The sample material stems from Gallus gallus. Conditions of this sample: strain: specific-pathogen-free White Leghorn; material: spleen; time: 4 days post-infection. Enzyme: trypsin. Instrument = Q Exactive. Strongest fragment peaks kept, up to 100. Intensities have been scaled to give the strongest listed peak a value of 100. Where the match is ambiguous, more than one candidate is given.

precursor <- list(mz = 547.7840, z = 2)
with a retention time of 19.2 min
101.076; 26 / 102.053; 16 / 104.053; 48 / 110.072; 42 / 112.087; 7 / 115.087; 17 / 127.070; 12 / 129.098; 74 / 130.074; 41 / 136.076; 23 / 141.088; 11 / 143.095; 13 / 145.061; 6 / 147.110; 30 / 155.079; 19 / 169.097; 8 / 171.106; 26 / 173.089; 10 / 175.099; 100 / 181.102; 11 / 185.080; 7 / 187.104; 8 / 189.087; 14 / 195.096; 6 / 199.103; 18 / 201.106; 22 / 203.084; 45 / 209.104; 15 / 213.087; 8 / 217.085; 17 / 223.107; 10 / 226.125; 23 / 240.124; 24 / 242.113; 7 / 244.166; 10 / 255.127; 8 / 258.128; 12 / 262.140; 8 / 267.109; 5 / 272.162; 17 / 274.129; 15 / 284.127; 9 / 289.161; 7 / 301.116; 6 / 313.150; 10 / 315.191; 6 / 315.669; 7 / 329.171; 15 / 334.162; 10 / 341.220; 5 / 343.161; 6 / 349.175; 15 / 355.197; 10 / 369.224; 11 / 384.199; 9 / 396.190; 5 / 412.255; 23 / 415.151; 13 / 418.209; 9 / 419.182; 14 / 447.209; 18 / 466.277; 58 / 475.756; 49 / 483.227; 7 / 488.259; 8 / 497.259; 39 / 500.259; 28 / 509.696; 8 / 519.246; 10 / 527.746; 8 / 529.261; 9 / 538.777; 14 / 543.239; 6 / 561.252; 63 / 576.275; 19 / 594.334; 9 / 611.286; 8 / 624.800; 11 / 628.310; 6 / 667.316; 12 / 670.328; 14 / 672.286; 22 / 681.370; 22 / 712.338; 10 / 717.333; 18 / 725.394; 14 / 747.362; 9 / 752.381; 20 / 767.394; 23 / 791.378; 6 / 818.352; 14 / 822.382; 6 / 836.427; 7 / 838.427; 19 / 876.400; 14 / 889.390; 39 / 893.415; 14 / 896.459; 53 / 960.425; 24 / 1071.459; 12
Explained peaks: 112.087: immonium R-NH3 | 289.161: y5-NH3(2+) | 343.161: b4 | 369.224: y3 | 396.190: b5-H2O | 466.277: y4 | 497.259: y10(2+) | 538.777: precursor-H2O(2+) | 594.334: y5 | 681.370: y6 | 896.459: y9
Best hit: TPGSASQPPPR (0.90)
Formula: C46H75N15O16
Monoisotopic mass: 1093.5516 Da
Precursor mass error: +1.7 ppm
Matched intensity: 13%
Bond coverage: 7 of 10
Protein's organism: Gallus gallus
Neutral mass: 1093.553 Da
Likely co-fragmented peptide: MAAEQPDSDK, 2+, precursor 546.24. Ions: 203.084: b2 | 262.140: y2 | 561.252: y5 | 818.352: y7 | 889.390: y8 | 960.425: y9